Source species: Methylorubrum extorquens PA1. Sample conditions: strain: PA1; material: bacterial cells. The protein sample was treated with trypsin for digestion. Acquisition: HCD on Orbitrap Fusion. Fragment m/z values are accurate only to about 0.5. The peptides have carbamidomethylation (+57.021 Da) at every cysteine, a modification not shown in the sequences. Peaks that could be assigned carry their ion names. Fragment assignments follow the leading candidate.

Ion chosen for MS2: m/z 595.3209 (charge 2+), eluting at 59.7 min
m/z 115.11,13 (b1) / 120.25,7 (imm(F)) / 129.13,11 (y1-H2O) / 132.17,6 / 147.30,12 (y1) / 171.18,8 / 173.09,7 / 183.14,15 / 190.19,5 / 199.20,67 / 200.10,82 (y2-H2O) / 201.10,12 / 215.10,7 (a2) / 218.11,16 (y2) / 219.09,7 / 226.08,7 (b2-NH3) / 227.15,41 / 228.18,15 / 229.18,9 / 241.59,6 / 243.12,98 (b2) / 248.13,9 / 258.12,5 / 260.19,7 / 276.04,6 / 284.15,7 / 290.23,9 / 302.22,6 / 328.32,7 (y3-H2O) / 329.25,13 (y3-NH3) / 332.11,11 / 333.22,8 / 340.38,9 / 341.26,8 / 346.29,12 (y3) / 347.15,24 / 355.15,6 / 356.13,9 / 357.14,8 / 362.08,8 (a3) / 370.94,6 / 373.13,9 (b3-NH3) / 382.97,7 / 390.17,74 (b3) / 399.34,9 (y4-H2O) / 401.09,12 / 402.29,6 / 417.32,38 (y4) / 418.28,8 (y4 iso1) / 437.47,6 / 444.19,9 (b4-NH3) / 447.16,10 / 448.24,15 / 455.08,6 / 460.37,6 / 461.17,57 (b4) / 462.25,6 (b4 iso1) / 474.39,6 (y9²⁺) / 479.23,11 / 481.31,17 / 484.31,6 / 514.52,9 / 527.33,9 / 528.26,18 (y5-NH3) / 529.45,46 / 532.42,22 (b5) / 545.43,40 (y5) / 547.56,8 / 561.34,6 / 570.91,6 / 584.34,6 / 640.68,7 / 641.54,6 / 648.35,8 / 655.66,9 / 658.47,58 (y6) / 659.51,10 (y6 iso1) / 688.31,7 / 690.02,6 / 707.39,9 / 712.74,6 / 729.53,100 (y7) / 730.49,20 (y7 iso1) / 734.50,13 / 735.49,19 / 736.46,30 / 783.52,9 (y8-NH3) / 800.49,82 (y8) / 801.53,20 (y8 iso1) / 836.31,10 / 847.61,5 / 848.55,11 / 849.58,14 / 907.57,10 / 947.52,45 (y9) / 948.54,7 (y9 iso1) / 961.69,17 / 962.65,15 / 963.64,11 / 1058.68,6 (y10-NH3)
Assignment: [Carbamyl]-AQFAAIQAQAK (confidence 0.90)
PTMs: carbamylation on the N-terminus
Molecular formula: C52H84N16O16
Mass error: +1.8 ppm
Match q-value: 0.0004
Observed mass: 1188.627 Da